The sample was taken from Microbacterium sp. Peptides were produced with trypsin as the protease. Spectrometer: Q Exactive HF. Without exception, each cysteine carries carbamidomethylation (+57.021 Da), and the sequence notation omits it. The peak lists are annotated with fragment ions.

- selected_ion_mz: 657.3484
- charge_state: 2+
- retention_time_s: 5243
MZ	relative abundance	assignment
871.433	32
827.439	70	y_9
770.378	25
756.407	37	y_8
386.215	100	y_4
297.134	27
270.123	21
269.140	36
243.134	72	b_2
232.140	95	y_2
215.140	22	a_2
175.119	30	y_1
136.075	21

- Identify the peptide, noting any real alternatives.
  ELMIAAIADGPGR (confidence 99%)